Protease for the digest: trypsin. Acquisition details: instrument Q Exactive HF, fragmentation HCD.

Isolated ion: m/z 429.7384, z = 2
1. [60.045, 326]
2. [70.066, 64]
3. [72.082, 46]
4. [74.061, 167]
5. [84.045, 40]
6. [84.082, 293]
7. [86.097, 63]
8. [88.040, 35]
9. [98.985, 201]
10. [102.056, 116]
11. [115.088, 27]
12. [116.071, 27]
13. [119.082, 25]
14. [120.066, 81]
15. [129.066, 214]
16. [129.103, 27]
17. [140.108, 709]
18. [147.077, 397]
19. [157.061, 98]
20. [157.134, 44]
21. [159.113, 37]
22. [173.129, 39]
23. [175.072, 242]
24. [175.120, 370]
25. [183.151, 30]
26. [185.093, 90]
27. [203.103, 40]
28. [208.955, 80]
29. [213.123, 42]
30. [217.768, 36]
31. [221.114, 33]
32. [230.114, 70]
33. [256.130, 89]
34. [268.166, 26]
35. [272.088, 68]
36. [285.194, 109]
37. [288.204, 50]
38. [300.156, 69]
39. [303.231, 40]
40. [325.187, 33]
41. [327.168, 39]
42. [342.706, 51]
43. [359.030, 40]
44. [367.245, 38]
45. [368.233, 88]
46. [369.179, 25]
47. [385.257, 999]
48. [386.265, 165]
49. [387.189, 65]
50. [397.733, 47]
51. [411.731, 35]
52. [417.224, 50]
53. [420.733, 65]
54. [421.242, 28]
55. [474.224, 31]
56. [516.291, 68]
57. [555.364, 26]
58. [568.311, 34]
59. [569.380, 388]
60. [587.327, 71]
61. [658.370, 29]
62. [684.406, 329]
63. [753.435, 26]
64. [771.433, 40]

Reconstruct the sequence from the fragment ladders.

From precursor m/z 429.7384 and charge 2+, the neutral mass comes to 857.462 Da.

y-ion series, C-terminus onward, starting at 19.018 (water plus a proton):
y1 175.120: +156.102 = R
y2 288.204: +113.084 = L/I
y3 385.257: +97.053 = P
y ion 569.380: +184.123 = a gap that could be A + L/I
y ion 684.406: +115.026 = D
y ion 771.433: +87.027 = S
Spacing between the final y ion and MH+: 87.04 = S

The b series goes from the N-terminus, and its starting value is a proton (1.007):
b2 175.072: +174.065 = a gap that could be A + C, or S + S
b4 474.224: +299.152 = a gap that could be L/I + W
MH+ minus water minus the last b ion: 366.23 = a stretch of undetermined residues

So far the sequence reads SSD(184.123 Da)PLR, with masses in place of the unread parts. I and L are not distinguished.

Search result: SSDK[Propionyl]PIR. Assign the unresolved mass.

184.123 Da is K[Propionyl], whose residues add up to 184.121.
The whole peptide comes to 857.461 Da, against 857.462 measured.

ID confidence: probable
What each peak is: [(175.120, "y1"), (288.204, "y2"), (385.257, "y3"), (569.380, "y4"), (285.194, "y4^2"), (684.406, "y5"), (342.706, "y5^2"), (771.433, "y6"), (175.072, "b2"), (474.224, "b4"), (367.245, "y3-H2O"), (368.233, "y3-NH3"), (753.435, "y6-H2O"), (157.061, "b2-H2O"), (272.088, "b3-H2O"), (60.045, "a1"), (147.077, "a2"), (420.733, "p-H2O^2"), (300.156, "internal DK[Propionyl]"), (369.179, "internal SDK[Propionyl]-H2O"), (387.189, "internal SDK[Propionyl]"), (70.066, "Imm-P"), (86.097, "Imm-L/I"), (88.040, "Imm-D")]